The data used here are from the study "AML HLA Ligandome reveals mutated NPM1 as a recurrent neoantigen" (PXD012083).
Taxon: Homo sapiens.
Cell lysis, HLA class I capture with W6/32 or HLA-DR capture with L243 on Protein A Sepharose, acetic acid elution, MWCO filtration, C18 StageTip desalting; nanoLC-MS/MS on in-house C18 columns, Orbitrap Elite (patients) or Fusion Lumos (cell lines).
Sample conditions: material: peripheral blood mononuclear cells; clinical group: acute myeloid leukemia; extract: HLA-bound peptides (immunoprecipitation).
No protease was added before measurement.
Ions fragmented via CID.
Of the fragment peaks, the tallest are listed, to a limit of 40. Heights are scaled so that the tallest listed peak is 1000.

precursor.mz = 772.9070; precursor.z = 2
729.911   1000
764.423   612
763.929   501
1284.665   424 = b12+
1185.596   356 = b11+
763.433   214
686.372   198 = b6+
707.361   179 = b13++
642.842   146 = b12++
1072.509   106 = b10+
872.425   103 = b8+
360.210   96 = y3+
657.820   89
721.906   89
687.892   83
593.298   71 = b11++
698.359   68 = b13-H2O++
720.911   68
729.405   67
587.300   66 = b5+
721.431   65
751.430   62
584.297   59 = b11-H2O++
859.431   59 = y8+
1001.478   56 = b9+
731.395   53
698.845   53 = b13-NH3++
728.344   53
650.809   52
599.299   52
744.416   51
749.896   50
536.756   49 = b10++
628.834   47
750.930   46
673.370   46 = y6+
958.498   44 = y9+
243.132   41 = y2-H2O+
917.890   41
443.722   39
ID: SLKEEVGEEAIVEL (0.99)
Modified residues: none; Backbone bonds with an ion: 8 of 13; Source protein: Myosin-9 (MYH9, P35579); Residues: 45-58; Organism: Homo sapiens; Observed mass: 1543.799 Da